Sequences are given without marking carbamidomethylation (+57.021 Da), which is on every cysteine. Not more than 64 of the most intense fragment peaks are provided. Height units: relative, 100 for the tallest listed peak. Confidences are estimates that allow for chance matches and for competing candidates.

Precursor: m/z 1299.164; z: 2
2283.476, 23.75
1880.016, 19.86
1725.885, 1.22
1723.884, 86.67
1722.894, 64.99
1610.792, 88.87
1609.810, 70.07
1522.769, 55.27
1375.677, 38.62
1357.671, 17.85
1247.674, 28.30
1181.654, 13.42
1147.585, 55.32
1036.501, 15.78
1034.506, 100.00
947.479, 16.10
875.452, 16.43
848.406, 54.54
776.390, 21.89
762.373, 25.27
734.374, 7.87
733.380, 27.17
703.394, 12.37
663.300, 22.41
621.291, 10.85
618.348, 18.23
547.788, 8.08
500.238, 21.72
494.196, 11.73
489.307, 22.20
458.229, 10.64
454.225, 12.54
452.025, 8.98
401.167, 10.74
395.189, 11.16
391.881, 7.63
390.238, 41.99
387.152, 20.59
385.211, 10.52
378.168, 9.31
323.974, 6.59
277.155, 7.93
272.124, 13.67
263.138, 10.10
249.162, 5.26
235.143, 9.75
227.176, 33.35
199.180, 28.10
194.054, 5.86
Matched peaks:
| m/z | ion |
|---|---|
| 199.180 | a2 |
| 227.176 | b2 |
| 235.143 | internal YV-CO |
| 249.162 | internal IY-CO |
| 263.138 | internal YV |
| 272.124 | internal DGV |
| 277.155 | internal IY |
| 378.168 | internal YVD |
| 385.211 | internal DGVL |
| 387.152 | internal VDDG |
| 390.238 | b3 |
| 489.307 | b4 |
| 618.348 | y5 |
| 733.380 | y6 |
| 776.390 | b7 |
| 848.406 | y7 |
| 875.452 | b8 |
| 947.479 | y8 |
| 1034.506 | y9 |
| 1147.585 | y10 |
| 1357.671 | y12-H2O |
| 1375.677 | y12 |
| 1522.769 | y13 |
| 1609.810 | y14 |
| 1722.894 | y15 |
| 1723.884 | y15 13C |
Interpretation: IIYVDDGVLSFEVISVDDEQTLK
Reliability: 99%
Alternative assignments: none
Modifications: none; Calculated mass: 2596.3160 Da; Explained intensity: 69%; Bonds covered: 14 of 22; Protein match: Pyruvate kinase (CDC19, P46614); Position in protein: 146-168; Neutral mass: 2596.313 Da

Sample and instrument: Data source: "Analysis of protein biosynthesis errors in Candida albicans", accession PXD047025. The biological material was derived from Candida albicans. Glass-bead lysis, then 12% SDS-PAGE with 8 gel fractions per lane and in-gel tryptic digestion. C18 nanoLC with a 92 min gradient on a Q Exactive, DDA top-10 HCD. Reinjections used exclusion lists of the most abundant peptides. Sample conditions: strain: T0; genotype: wild type; material: cells; medium: YPD; time: exponential phase (OD 1.0-1.5). Digestion protease: trypsin. What were the spectra measured on? Q Exactive.